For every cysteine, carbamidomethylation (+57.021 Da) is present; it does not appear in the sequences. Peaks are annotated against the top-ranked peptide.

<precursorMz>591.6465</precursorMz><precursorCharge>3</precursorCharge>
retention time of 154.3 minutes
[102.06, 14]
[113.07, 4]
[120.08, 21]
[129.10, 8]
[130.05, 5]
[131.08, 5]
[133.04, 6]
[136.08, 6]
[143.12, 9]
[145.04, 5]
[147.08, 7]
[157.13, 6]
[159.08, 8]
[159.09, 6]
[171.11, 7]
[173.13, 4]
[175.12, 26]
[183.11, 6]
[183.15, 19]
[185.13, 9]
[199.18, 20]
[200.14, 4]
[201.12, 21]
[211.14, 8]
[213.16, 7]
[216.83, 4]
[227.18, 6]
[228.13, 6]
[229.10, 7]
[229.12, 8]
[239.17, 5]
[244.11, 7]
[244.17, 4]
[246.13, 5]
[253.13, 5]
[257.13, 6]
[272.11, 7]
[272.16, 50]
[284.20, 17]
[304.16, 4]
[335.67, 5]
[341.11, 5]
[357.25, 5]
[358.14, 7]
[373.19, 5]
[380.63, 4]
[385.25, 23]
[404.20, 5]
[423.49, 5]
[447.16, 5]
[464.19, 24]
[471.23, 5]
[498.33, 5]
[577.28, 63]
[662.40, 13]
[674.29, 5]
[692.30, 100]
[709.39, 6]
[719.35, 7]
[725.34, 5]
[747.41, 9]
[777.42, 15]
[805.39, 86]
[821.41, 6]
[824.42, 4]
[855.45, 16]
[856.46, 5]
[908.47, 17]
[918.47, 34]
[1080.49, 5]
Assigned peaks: 175.12 = y1 +R, 304.16 = y2 +E, 464.19 = y3 +C, 577.28 = y4 +L, 692.30 = y5 +D, 805.39 = y6 +L, 918.47 = y7 +L, 159.08 = b2 +TG, 272.16 = b3 +I, 385.25 = b4 +I, 498.33 = b5 +L, 447.16 = y3-NH3, 674.29 = y5-H2O, 709.39 = b7-NH3, 131.08 = a2, 244.17 = a3, 357.25 = a4, 143.12 = internal-GI-CO, 171.11 = internal-GI, 199.18 = internal-II-CO, 200.14 = internal-LN-CO, 201.12 = internal-LD-CO, 227.18 = internal-II, 228.13 = internal-LN, 229.10 = internal-NN, 229.12 = internal-LD, 284.20 = internal-GII, 358.14 = internal-NNE, 102.06 = imm. E, 133.04 = imm. C(cam)
Proposed peptides: {"TGIILNNELLDLCER": 0.99}
PTMs: only the fixed ones
Error: +2.2 ppm
Share of listed intensity explained: 66%
Backbone bonds with an ion: 11 of 14
Protein match: Glutathione hydrolase 5 proenzyme (GGT5, P36269)
Residues: 420-434
Organism: Homo sapiens

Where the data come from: The sample derives from Homo sapiens. The sample: material: prostate tissue, FFPE radical prostatectomy; extract: whole cell protein extract, FASP digest; method: super-SILAC spike-in, SAX fractionation, Q Exactive. The digestion used trypsin. MS2 fragmentation method: HCD.